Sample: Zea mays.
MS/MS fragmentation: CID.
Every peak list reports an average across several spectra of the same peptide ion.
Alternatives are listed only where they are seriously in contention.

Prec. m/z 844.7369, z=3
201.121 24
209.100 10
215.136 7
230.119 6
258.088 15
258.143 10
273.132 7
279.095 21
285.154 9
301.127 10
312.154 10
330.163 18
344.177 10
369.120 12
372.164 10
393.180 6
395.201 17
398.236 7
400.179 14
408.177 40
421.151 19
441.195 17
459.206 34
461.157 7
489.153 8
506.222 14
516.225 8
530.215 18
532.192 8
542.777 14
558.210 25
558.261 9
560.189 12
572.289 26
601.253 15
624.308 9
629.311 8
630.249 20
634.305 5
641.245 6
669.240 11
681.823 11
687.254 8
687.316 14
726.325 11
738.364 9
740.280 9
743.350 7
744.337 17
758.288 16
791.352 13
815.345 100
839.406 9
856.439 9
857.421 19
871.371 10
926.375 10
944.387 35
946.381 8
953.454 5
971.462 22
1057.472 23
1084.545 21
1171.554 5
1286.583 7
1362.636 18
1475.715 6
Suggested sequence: VETEIDGLNIYDILEPC[Carbamidomethyl]YHAPA [99%]
Calculated mass: 2531.1890 Da; Matched intensity: 71%; Backbone bonds with an ion: 15 of 21; Order not fixed by the main ion series: V1-T3, Y11-D12, P16-C17, A20-A22
Annotation:
258.143,y3
395.201,y4
558.261,y5
815.345,y7
408.177,y7 2+
944.387,y8
1057.472,y9
330.163,b3
459.206,b4
572.289,b5
687.316,b6
744.337,b7
857.421,b8
971.462,b9
1084.545,b10
1362.636,b12
1475.715,b13
926.375,y8-H2O
312.154,b3-H2O
441.195,b4-H2O
726.325,b7-H2O
839.406,b8-H2O
953.454,b9-H2O
201.121,a2
209.100,internal-HA
258.088,internal-PC[Carbamidomethyl]
273.132,internal-YH-CO
279.095,internal-YD
285.154,internal-GLN
301.127,internal-YH
344.177,internal-TEI
372.164,internal-YHA
398.236,internal-GLNI
400.179,internal-DGLN
421.151,internal-PC[Carbamidomethyl]Y
461.157,internal-C[Carbamidomethyl]YH
506.222,internal-NIYD
532.192,internal-C[Carbamidomethyl]YHA
558.210,internal-PC[Carbamidomethyl]YH